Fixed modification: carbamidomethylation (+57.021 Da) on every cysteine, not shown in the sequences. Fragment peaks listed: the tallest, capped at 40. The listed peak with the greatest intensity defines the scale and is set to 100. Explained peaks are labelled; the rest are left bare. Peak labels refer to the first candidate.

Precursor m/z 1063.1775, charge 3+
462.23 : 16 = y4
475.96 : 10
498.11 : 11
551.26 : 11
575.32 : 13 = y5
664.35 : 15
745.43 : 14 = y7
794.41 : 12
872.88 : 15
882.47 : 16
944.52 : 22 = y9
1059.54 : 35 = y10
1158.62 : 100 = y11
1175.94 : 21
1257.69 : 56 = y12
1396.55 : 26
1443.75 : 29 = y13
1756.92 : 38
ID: M[Oxidation]LGNTETAFDSAQSQFWVVDAQGLITEGR
Estimated confidence: 0.90
Precursor mass error: +5.6 ppm | Explained intensity: 62% | Bonds covered: 8 of 28 | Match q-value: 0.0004 | Source protein: NAD-dependent malic enzyme 1, mitochondrial (NAD-ME1, Q9SIU0) | Observed mass: 3186.511 Da

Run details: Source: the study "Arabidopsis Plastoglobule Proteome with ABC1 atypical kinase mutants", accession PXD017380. The biological source of the sample is Arabidopsis thaliana. The sample: strain: Col-0; time: 2.5 weeks growth; medium: soil, 16 hour photoperiod. Protein digestion was performed with trypsin. These spectra were measured on Q Exactive.